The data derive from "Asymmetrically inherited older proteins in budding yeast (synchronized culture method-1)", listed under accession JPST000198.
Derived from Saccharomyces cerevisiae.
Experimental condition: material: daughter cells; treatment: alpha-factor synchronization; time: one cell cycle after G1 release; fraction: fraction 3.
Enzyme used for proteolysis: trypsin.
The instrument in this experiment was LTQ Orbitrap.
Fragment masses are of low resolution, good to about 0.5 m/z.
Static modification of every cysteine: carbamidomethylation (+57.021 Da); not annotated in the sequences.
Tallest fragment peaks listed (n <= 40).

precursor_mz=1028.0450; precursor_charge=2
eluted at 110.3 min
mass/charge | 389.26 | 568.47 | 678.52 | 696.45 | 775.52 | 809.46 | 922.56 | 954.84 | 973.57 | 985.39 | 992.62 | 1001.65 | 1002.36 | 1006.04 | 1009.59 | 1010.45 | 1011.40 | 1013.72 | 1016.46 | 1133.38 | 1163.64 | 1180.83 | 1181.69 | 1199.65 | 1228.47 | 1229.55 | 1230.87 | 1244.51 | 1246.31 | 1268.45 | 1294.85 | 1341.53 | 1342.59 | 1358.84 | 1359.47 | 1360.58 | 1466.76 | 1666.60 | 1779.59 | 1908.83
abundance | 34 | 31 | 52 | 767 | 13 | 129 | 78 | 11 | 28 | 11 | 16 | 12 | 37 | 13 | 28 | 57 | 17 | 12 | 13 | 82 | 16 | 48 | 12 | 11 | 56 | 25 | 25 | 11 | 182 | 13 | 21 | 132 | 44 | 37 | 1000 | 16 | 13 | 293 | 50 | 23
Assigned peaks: y3+ 389.26 | y6+ 696.45 | y7+ 809.46 | y8+ 922.56 | y11+ 1294.85 | b10+ 1133.38 | b11+ 1246.31 | b12+ 1359.47 | b15+ 1666.60 | b16+ 1779.59 | b17+ 1908.83 | b9-H2O+ 1002.36 | b11-H2O+ 1228.47 | b12-H2O+ 1341.53 | b12+ 13C 1360.58
Peptide call: CALDETAMQIILPPLIEK (confidence 0.99)
PTMs: only the fixed ones
Molecular formula: C91H155N21O28S2
Theoretical neutral mass: 2054.0792 Da
Mass error: -1.8 ppm
Share of listed intensity explained: 84%
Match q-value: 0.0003
Source protein: Importin subunit beta-2 (KAP104, P38217)
Location: 577-594
Species: Saccharomyces cerevisiae
Measured neutral mass: 2054.075 Da